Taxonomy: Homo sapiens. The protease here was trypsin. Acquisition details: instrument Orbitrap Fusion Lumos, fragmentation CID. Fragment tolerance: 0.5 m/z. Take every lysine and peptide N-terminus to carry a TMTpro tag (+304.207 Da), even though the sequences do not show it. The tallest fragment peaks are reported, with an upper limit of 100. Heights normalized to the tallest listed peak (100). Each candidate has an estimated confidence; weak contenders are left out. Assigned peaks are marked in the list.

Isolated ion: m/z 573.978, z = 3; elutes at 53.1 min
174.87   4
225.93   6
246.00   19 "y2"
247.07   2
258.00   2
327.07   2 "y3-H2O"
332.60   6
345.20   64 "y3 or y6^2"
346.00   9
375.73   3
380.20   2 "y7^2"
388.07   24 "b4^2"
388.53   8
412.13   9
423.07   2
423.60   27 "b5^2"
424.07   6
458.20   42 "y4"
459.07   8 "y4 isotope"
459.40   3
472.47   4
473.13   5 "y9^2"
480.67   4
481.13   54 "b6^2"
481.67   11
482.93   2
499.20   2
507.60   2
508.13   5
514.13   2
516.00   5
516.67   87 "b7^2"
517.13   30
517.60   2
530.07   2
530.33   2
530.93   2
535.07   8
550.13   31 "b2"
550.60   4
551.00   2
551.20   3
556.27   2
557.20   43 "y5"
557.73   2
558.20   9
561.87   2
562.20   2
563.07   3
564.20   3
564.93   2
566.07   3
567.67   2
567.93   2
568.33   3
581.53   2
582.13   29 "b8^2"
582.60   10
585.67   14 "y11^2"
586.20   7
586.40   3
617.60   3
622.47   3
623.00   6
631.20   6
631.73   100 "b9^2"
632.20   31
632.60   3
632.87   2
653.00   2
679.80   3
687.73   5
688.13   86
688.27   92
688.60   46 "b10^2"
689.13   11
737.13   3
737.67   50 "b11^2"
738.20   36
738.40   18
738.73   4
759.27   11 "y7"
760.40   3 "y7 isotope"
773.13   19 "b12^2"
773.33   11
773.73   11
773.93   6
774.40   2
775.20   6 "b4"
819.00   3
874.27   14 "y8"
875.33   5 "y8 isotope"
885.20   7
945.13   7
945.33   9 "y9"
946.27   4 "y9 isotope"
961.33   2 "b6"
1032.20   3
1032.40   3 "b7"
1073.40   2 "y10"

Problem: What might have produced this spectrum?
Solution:
- NMPQADAMVLVAR | 99%

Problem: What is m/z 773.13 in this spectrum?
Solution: For m/z 773.13, the assignment is b12^2: the first 12 residues (NMPQADAMVLVA), charge 2+.

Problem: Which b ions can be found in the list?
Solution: b2, b4, b5, b6, b7, b8, b9, b10, b11 and b12.

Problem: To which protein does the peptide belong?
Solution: Nuclear receptor coactivator 5 (NCOA5, Q9HCD5), residues 280 to 292.

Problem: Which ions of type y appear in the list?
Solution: y2, y4, y5, y7, y8, y9, y10 and y11.